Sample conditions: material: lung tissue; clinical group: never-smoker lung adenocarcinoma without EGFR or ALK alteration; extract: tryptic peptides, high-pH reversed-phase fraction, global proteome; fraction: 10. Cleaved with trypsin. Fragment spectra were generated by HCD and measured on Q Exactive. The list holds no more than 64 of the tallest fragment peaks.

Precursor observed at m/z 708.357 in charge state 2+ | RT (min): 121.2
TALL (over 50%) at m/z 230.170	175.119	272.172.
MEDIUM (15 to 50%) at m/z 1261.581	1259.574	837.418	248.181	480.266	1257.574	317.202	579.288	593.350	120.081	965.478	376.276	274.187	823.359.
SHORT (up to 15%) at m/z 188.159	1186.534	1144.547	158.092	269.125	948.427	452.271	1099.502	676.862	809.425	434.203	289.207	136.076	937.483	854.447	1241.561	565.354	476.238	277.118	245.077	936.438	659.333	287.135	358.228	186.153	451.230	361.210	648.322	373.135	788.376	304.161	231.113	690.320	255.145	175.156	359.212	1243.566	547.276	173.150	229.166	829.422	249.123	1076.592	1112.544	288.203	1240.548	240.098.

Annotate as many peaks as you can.
175.119 is y1 +R | 304.161 is y2 +E | 451.230 is y3 +F | 579.288 is y4 +Q | 823.359 is y6 +DE | 936.438 is y7 +I | 1099.502 is y8 +Y | 317.202 is b1 +(+229.16)-S | 480.266 is b2 +Y | 593.350 is b3 +I | 837.418 is b5 +DE | 965.478 is b6 +Q | 1112.544 is b7 +F | 158.092 is y1-NH3 | 287.135 is y2-NH3 | 434.203 is y3-NH3 | 690.320 is y5-H2O | 289.207 is a1 | 452.271 is a2 | 565.354 is a3 | 809.425 is a5 | 937.483 is a6 | 245.077 is internal DE | 249.123 is internal FE-CO | 277.118 is internal FE | 373.135 is internal DEQ | 120.081 is immonium F | 136.076 is immonium Y | 230.170 is whole tag

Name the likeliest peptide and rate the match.
(+229.16)-SYIDEQFER
ID confidence: confident

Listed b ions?
b1, b2, b3, b5, b6 and b7.

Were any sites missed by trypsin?
None present.